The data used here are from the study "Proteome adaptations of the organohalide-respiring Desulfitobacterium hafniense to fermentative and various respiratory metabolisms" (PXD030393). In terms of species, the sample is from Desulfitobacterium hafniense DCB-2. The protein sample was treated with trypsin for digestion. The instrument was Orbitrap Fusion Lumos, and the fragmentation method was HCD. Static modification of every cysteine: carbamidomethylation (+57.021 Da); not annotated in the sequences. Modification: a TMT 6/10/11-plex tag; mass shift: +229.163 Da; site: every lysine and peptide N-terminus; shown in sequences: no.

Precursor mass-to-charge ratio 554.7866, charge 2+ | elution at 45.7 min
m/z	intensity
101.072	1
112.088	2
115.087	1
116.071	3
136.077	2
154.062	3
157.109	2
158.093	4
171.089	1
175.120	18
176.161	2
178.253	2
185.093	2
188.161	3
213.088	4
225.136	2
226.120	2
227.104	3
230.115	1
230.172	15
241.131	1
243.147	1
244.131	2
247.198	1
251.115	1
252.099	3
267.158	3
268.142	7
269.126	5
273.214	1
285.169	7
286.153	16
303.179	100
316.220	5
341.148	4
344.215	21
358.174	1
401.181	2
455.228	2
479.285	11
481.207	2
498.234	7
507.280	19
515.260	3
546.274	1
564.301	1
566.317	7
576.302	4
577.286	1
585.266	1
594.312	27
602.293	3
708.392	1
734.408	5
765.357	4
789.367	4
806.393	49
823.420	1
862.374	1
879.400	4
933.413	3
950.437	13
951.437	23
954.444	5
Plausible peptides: {"NYSPDQR": "99%"}
PTMs: only the fixed ones; Chemical formula: C44[13C]4H74N13[15N]O16; Monoisotopic mass: 1107.5512 Da; Precursor error: +6.7 ppm; Cleavages seen: 5 of 6; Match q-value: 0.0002; Source protein: Rhodanese domain protein (Dhaf_1508, B8FP35); Residues: 273-279; Order not fixed by the main ion series: P4-D5
Annotation:
101.072	1	imm Q
112.088	2	imm R-NH3
115.087	1	none
116.071	3	none
136.077	2	imm Y
154.062	3	none
157.109	2	y1-H2O
158.093	4	y1-NH3
171.089	1	none
175.120	18	y1
176.161	2	none
178.253	2	none
185.093	2	SP internal
188.161	3	none
213.088	4	PD internal
225.136	2	none
226.120	2	none
227.104	3	none
230.115	1	none
230.172	15	whole tag
241.131	1	none
243.147	1	none
244.131	2	none
247.198	1	none
251.115	1	none
252.099	3	none
267.158	3	none
268.142	7	none
269.126	5	none
273.214	1	none
285.169	7	y2-H2O
286.153	16	y2-NH3
303.179	100	y2
316.220	5	a1
341.148	4	PDQ internal
344.215	21	b1
358.174	1	none
401.181	2	y3-NH3
455.228	2	none
479.285	11	a2
481.207	2	none
498.234	7	y4-NH3
507.280	19	b2
515.260	3	y4
546.274	1	precursor-NH3++
564.301	1	none
566.317	7	a3
576.302	4	b3-H2O
577.286	1	b3-NH3
585.266	1	y5-NH3
594.312	27	b3
602.293	3	y5
708.392	1	none
734.408	5	none
765.357	4	y6
789.367	4	b5-NH3
806.393	49	b5
823.420	1	none
862.374	1	none
879.400	4	none
933.413	3	none
950.437	13	none
951.437	23	none
954.444	5	none